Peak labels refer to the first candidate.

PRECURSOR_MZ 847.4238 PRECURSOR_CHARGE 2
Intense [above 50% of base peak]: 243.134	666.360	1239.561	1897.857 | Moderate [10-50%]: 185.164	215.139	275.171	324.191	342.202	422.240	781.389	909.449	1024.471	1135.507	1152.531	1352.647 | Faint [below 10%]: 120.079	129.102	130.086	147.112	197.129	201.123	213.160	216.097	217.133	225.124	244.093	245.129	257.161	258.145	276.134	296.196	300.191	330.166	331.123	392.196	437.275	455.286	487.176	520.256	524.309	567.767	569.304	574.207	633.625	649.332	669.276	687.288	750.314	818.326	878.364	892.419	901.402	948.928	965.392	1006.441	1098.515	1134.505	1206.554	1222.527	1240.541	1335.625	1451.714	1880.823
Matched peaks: 147.112 = y1+ +K, 275.171 = y2+ +Q, 422.240 = y3+ +F, 569.304 = y4+ +F, 666.360 = y5+ +P, 781.389 = y6+ +D, 909.449 = y7+ +Q, 1024.471 = y8+ +D, 1152.531 = y9+ +Q, 1239.561 = y10+ +S, 1352.647 = y11+ +L, 1451.714 = y12+ +V, 243.134 = b2+ +EI, 342.202 = b3+ +V, 455.286 = b4+ +L, 129.102 = y1-H2O+, 130.086 = y1-NH3+, 257.161 = y2-H2O+, 258.145 = y2-NH3+, 649.332 = y5-NH3+, 892.419 = y7-NH3+, 1135.507 = y9-NH3+, 567.767 = y9-H2O++, 1222.527 = y10-NH3+, 1335.625 = y11-NH3+, 225.124 = b2-H2O+, 324.191 = b3-H2O+, 437.275 = b4-H2O+, 524.309 = b5-H2O+, 215.139 = a2+, 185.164 = int(IV-CO), 201.123 = int(LS), 213.160 = int(IV), 216.097 = int(SQ), 217.133 = int(PF-CO), 244.093 = int(QD), 245.129 = int(PF), 276.134 = int(FQ), 300.191 = int(VLS), 331.123 = int(SQD), 392.196 = int(PFF), 487.176 = int(QDQD), 520.256 = int(PFFQ), 120.079 = Imm-F
Proposed peptide: EIVLSQDQDPFFQK
Est. probability: 99%
Mods: none
Calculated monoisotopic mass: 1692.8359 Da
Precursor error: -1.7 ppm
Intensity explained: 85%
Bond coverage: 12 of 13
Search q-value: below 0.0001
From protein: Vacuolar protein sorting-associated protein 45 (SMACR_05365, A0A8S8ZLG8)
Protein positions: 276-289
Protein's organism: Sordaria macrospora
Residues whose order the peaks leave open: E1-I2

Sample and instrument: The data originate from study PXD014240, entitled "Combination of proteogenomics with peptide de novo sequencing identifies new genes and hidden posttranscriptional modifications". The sample material stems from Sordaria macrospora. The sample: strain: R19027 (wild type); genotype: wild type; genome: PRJNA391581; material: mycelium; time: 7 days; medium: BMM liquid medium; method: trypsin digestion, pH 8. The protease used was trypsin.